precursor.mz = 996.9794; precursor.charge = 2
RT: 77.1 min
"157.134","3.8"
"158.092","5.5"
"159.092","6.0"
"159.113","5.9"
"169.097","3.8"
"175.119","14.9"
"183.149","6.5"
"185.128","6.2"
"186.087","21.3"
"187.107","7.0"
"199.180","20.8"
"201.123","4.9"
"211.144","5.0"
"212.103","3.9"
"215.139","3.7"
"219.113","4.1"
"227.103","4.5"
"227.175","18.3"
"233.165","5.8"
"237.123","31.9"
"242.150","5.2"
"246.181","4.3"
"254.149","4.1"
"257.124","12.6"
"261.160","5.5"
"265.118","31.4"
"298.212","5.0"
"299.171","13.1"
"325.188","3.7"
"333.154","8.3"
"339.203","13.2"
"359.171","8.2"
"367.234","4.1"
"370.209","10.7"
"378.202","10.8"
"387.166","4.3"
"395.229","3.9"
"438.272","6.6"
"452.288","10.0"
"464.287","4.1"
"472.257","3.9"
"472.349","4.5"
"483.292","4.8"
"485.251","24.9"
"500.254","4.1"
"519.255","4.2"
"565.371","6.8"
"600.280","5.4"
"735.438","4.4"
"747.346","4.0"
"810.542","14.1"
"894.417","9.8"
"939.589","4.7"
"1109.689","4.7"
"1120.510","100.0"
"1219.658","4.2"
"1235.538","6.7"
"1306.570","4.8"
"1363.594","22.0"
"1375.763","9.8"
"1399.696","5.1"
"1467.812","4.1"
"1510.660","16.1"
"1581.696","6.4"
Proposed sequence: ILANAFGADPEFFDFYR (confident)
PTMs: none | Elemental formula: C96H129N21O26 | Share of listed intensity explained: 57% | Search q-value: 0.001 | Measured neutral mass: 1991.944 Da | Stretches of unproven order: P10-E11, F15-Y16
Matched peaks: 1120.51 y8, 485.25 y3, 1363.59 y11, 186.09 internal-AN, 199.18 a2, 227.18 b2, 1510.66 y12, 175.12 y1, 299.17 internal-LAN, 257.12 internal-ANA, 370.21 internal-LANA, 894.42 y6, 333.15 internal-NAF, 1235.54 y9, 1581.70 y13, 185.13 internal-LA, 158.09 y1-NH3, 600.28 y4, 298.21 b3, 1306.57 y10, 483.29 b5, 227.10 internal-PE, 219.11 internal-AF, 747.35 y5, 395.23 b4-NH3, 157.13 internal-LA-CO

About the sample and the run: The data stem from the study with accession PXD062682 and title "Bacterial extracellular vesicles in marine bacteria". Sample details: organism: marine metagenome; setting: surface seawater, about 6 m depth, South Pacific Ocean. The enzyme used for digestion was trypsin. Fragmentation: HCD; instrument: Q Exactive HF.